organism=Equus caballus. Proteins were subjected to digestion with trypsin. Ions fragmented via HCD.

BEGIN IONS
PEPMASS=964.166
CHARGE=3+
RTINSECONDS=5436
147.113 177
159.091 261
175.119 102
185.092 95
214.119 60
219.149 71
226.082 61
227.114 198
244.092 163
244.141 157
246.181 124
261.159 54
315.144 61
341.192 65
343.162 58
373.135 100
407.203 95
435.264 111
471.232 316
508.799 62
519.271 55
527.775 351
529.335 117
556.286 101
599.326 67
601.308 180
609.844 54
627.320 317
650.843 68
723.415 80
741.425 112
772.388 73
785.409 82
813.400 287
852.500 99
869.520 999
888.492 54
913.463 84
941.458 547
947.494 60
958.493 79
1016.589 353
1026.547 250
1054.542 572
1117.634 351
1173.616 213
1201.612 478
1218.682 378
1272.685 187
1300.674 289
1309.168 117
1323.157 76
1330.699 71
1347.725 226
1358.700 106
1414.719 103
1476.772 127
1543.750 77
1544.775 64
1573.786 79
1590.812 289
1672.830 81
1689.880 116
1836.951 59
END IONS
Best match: SRPSQAWQLFVNEETTFPSRPSVVK
Confidence in the match: 99%
Alternative assignments: none
Modified residues: none
Matched intensity: 91%
Cleavages seen: 18 of 24
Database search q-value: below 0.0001
From protein: Polymeric immunoglobulin receptor (PIGR, A0A9L0T780)
Position in protein: 435-459
Neutral mass: 2889.476 Da
Peaks accounted for:
- y1, 147.113
- W immonium, 159.091
- internal PS, 185.092
- internal VN, 214.119
- internal NE-H2O, 226.082
- b2-NH3, 227.114
- internal NE, 244.092
- b2, 244.141
- y2, 246.181
- internal LF, 261.159
- internal WQ, 315.144
- b3, 341.192
- internal VNE, 343.162
- internal NEE, 373.135
- b7 2+, 407.203
- y8 2+, 435.264
- b8 2+, 471.232
- y9 2+, 508.799
- b9 2+, 527.775
- y5, 529.335
- b5, 556.286
- a6, 599.326
- b10 2+, 601.308
- y11 2+, 609.844
- b6, 627.320
- b11 2+, 650.843
- b13 2+, 772.388
- a7, 785.409
- b7, 813.400
- y8-NH3, 852.500
- y8, 869.520
- a8, 913.463
- b8, 941.458
- parent-NH3 3+, 958.493
- y9, 1016.589
- a9, 1026.547
- b9, 1054.542
- y10, 1117.634
- a10, 1173.616
- b10, 1201.612
- y11, 1218.682
- a11, 1272.685
- b11, 1300.674
- b23 2+, 1323.157
- y12-NH3, 1330.699
- y12, 1347.725
- b12, 1414.719
- y13, 1476.772
- y14-NH3, 1573.786
- y14, 1590.812
- y15, 1689.880
- y16, 1836.951